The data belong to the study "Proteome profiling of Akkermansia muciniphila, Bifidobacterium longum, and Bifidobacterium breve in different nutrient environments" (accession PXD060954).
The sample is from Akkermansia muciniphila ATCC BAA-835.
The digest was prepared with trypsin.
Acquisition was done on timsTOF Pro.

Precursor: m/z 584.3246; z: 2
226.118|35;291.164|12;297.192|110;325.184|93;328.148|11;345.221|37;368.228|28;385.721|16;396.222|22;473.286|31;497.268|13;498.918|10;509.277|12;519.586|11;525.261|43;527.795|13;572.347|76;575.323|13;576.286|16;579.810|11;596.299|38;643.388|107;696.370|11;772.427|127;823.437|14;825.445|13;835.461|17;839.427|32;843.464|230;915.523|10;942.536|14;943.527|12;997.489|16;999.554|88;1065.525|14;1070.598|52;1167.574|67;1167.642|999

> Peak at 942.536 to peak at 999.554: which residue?
Taking the difference yields 57.018, in agreement with glycine (G), residue mass 57.021.

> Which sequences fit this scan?
PAGVAEAVQLGR
Certainty: 0.99

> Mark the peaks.
226.118: b3 | 297.192: a4 | 325.184: b4 | 345.221: y3 | 368.228: a5 | 396.222: b5 | 473.286: y4 | 497.268: a6 | 525.261: b6 | 572.347: y5 | 575.323: p-H2O++ | 596.299: b7 | 643.388: y6 | 772.427: y7 | 823.437: b9 | 825.445: y8-H2O | 843.464: y8 | 942.536: y9 | 999.554: y10 | 1070.598: y11 | 1167.642: p